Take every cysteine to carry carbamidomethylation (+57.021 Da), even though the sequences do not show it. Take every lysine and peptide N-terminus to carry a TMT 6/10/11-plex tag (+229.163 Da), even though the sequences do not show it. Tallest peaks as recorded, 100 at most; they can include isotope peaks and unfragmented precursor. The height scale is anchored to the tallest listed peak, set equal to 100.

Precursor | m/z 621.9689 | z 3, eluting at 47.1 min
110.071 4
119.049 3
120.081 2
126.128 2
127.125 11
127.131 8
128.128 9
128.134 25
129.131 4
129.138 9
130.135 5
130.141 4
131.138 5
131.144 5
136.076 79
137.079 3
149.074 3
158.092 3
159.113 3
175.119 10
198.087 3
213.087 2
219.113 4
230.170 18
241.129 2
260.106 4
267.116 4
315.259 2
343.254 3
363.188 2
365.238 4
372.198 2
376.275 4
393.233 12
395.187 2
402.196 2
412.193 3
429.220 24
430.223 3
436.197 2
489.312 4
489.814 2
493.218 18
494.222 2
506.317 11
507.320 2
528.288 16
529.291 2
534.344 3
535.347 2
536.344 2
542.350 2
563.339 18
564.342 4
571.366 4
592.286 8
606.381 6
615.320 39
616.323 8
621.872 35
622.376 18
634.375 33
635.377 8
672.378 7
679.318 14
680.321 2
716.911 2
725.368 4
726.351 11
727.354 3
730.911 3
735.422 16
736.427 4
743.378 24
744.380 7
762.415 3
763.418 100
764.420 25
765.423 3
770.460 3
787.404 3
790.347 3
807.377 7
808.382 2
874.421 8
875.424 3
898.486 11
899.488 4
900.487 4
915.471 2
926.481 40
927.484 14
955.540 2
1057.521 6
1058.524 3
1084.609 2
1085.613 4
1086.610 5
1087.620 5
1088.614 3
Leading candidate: YLGAEYMQSVGNM(+15.99)R
Chance of being right: 0.99
Chemical formula: C77[13C]4H127N20[15N]O25S2
Backbone bonds with an ion: 12 of 13
Organism: Mus musculus
Neutral mass: 1862.885 Da
Stretches of unproven order: N12-M13
Annotation: 175.119 [y1] | 436.197 [y3] | 493.218 [y4] | 592.286 [y5] | 679.318 [y6] | 807.377 [y7] | 393.233 [b1] | 506.317 [b2] | 563.339 [b3] | 634.375 [b4] | 763.418 [b5] | 926.481 [b6] | 1057.521 [b7] | 158.092 [y1-NH3] | 372.198 [y3-CH4SO] | 429.220 [y4-CH4SO] | 528.288 [y5-CH4SO] | 615.320 [y6-CH4SO] | 743.378 [y7-CH4SO] | 790.347 [y7-NH3] | 395.187 [y7-H2O^2] | 874.421 [y8-CH4SO] | 365.238 [a1] | 606.381 [a4] | 735.422 [a5] | 898.486 [a6] | 260.106 [internal-MQ] | 136.076 [immonium Y] | 230.170 [whole tag] | 126.128 [tag reporter] | 127.125 [tag reporter] | 127.131 [tag reporter] | 128.128 [tag reporter] | 128.134 [tag reporter] | 129.131 [tag reporter] | 129.138 [tag reporter] | 130.135 [tag reporter] | 130.141 [tag reporter] | 131.138 [tag reporter] | 131.144 [tag reporter] | 137.079 [immonium Y M+1] | 430.223 [y4-CH4SO M+1] | 494.222 [y4 M+1] | 507.320 [b2 M+1] | 529.291 [y5-CH4SO M+1] | 564.342 [b3 M+1] | 616.323 [y6-CH4SO M+1] | 635.377 [b4 M+1] | 680.321 [y6 M+1] | 736.427 [a5 M+1] | 744.380 [y7-CH4SO M+1] | 764.420 [b5 M+1] | 765.423 [b5 M+2] | 808.382 [y7 M+1] | 875.424 [y8-CH4SO M+1] | 899.488 [a6 M+1] | 927.484 [b6 M+1] | 1058.524 [b7 M+1]

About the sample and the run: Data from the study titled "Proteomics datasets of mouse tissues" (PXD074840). Derived from Mus musculus. Recorded for this sample: strain: C57BL/6N; sex: male and female mixed in TMT set. The digesting enzyme was trypsin. Instrument: Orbitrap Exploris 240 (fragmentation by HCD).